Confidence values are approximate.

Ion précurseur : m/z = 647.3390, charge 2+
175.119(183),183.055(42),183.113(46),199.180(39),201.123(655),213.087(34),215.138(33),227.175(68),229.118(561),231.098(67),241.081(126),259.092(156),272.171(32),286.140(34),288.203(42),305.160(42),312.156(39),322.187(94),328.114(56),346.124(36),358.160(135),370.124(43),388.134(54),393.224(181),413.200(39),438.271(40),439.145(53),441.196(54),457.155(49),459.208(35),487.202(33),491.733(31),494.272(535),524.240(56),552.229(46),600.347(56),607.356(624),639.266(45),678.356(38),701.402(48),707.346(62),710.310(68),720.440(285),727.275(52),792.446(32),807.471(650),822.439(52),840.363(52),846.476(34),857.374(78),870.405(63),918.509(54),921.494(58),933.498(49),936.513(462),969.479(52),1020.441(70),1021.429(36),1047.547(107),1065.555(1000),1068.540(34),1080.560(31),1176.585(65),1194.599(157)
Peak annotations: [(175.119, "y1 +R"), (322.187, "y2 +F"), (393.224, "y3 +A"), (494.272, "y4 +T"), (607.356, "y5 +L"), (720.440, "y6 +L"), (807.471, "y7 +S"), (936.513, "y8 +E"), (1065.555, "y9 +Q(+0.98)"), (1194.599, "y10 +E"), (229.118, "b2 +VE"), (358.160, "b3 +Q(+0.98)"), (487.202, "b4 +E"), (305.160, "y2-NH3"), (918.509, "y8-H2O"), (1047.547, "y9-H2O"), (1176.585, "y10-H2O"), (201.123, "a2"), (459.208, "a4"), (199.180, "internal LL-CO"), (215.138, "internal LT"), (227.175, "internal LL"), (231.098, "internal EQ(+0.98)-CO"), (241.081, "internal EQ(+0.98)-H2O"), (259.092, "internal EQ(+0.98)"), (328.114, "internal Q(+0.98)ES-H2O"), (346.124, "internal Q(+0.98)ES"), (370.124, "internal EQ(+0.98)E-H2O"), (388.134, "internal EQ(+0.98)E")]
Ranked matches:
#1 VEQ(+0.98)ESLLTAFR	99%
Calculated monoisotopic mass: 1292.6612 Da | Species: Homo sapiens | Stretches of unproven order: none

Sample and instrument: The sample was sourced from Homo sapiens. Experimental condition: run type: fraction series; strain: Jurkat; material: cell lysate; extract: ubiquitinated peptides (COFRADIC enrichment); method: Q Exactive. The digesting enzyme was trypsin. The spectra were recorded with HCD fragmentation.